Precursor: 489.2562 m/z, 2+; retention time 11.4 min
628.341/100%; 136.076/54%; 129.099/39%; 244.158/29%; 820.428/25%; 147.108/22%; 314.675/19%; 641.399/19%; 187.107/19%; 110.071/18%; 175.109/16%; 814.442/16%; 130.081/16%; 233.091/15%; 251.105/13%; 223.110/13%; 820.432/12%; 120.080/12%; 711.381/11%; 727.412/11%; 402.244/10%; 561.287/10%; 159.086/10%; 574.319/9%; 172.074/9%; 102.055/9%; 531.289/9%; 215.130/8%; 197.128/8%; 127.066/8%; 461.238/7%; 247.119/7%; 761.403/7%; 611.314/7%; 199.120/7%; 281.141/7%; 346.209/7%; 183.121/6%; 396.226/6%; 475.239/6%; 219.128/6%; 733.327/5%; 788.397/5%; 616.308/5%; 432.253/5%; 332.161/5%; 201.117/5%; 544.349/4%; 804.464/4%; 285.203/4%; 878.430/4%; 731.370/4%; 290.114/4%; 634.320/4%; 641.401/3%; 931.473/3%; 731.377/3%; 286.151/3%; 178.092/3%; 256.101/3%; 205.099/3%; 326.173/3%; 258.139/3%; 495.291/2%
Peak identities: y3 +VQR 402.244; y4 +E 531.289; y5 +P 628.341; y5^2 314.675; y6 +V 727.412; y7 +S 814.442; b2 +YS 251.105; y2-17 286.151; y5-17 611.314; b2-18 233.091; b3-18 332.161; a2 223.110; int. VPE 326.173; imm E 102.055; imm Y 136.076
Potential peptides:
#1 YSVPEVQR (99%)
Modified residues: none
Chemical formula: C43H68N12O14
Share of listed intensity explained: 39%
Cleavages seen: 5 of 7
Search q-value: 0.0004
Order not shown by the fragments: V6-R8

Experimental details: Protease: trypsin.